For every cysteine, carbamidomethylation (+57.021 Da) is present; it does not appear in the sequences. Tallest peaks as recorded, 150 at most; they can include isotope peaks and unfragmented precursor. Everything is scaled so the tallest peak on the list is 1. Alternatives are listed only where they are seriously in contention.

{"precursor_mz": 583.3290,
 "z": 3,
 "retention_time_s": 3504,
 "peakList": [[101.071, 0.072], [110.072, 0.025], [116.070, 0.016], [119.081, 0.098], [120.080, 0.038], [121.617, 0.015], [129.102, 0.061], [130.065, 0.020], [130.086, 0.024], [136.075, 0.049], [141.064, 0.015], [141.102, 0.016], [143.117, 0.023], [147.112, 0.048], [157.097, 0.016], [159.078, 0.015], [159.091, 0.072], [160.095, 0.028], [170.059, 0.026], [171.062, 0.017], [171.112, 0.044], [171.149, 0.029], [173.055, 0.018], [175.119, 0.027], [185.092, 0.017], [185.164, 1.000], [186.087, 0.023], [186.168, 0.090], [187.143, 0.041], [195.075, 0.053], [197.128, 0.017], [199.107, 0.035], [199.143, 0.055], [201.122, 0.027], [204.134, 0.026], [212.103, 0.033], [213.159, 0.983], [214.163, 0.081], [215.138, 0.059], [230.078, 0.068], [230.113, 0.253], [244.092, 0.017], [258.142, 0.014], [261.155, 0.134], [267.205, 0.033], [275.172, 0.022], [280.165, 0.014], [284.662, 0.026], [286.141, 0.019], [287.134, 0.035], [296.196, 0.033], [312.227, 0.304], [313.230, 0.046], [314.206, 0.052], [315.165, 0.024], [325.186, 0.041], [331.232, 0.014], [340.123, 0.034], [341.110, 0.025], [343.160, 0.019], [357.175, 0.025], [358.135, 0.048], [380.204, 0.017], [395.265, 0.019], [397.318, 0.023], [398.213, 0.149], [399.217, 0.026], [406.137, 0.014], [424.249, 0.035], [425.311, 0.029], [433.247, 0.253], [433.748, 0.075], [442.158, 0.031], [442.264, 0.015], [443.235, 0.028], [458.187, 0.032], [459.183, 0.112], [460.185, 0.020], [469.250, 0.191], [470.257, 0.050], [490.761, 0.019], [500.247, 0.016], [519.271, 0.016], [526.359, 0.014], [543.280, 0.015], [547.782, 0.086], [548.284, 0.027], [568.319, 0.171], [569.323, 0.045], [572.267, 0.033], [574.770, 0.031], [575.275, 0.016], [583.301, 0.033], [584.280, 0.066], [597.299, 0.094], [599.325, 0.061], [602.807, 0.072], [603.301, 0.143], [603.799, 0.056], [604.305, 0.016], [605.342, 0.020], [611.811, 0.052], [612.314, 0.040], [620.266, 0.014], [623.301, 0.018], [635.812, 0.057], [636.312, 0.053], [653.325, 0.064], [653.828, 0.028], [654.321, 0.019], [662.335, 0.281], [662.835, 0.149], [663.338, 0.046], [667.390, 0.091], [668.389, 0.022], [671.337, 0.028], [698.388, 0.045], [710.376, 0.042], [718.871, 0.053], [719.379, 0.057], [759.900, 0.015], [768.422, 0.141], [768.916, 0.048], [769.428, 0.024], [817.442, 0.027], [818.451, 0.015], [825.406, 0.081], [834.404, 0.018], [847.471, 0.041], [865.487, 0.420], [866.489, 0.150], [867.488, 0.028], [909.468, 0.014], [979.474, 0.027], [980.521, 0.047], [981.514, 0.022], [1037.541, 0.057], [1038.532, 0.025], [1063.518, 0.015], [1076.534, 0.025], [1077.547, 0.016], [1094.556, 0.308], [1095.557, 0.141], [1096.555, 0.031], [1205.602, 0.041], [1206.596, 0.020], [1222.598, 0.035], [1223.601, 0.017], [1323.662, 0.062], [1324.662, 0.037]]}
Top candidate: IVVITQGGDPTVVAHGGK - 0.99
Formula: C77H130N22O24; Monoisotopic mass: 1746.9628 Da; Matched intensity: 75%; Bonds covered: 15 of 17; Measured neutral mass: 1746.965 Da; Residues whose order the peaks leave open: I1-V2, P10-T11
Fragment ions:
147.112 y1
204.134 y2
261.155 y3
398.213 y4
469.250 y5
568.319 y6
284.662 y6^2+
667.390 y7
865.487 y9
433.247 y9^2+
980.521 y10
490.761 y10^2+
1037.541 y11
519.271 y11^2+
1094.556 y12
547.782 y12^2+
611.811 y13^2+
1323.662 y14
662.335 y14^2+
718.871 y15^2+
213.159 b2
312.227 b3
425.311 b4
526.359 b5
129.102 y1-H2O
130.086 y1-NH3
380.204 y4-H2O
847.471 y9-H2O
602.807 y13-H2O^2+
603.301 y13-NH3^2+
653.325 y14-H2O^2+
759.900 y16-NH3^2+
185.164 a2
397.318 a4
143.117 int. VA-CO
171.112 int. VA
171.149 int. VV-CO
173.055 int. GD
186.087 int. QG
187.143 int. IT-CO
197.128 int. IT-H2O
199.107 int. PT
199.143 int. VV
201.122 int. TV
212.103 int. TQ-H2O
215.138 int. IT
230.078 int. GGD
230.113 int. TQ
287.134 int. TQG
296.196 int. VIT-H2O
314.206 int. VIT
358.135 int. QGGD
442.264 int. VITQ
605.342 int. PTVVAH
101.071 imm(Q)
110.072 imm(H)
186.168 a2 M+1
214.163 b2 M+1
313.230 b3 M+1
399.217 y4 M+1
433.748 y9^2+ M+1
470.257 y5 M+1
548.284 y12^2+ M+1
569.323 y6 M+1
603.799 y13-NH3^2+ M+1
604.305 y13-NH3^2+ M+2
612.314 y13^2+ M+1
653.828 y14-H2O^2+ M+1
662.835 y14^2+ M+1
663.338 y14^2+ M+2
668.389 y7 M+1
866.489 y9 M+1
867.488 y9 M+2
1095.557 y12 M+1
1096.555 y12 M+2
1324.662 y14 M+1

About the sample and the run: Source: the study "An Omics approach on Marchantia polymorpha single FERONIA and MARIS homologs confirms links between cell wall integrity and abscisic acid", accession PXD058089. Sample organism: Marchantia polymorpha. The sample: run type: fraction series; material: thallus with rhizoids; pooled conditions: Tak-1, Tak-2, Mpfer-1, Mpmri-1; extract: strong cation exchange fractionation; fraction: SCX fraction 6. The protease used was trypsin. The fragmentation method was HCD, and the measurements were made on Q Exactive Plus.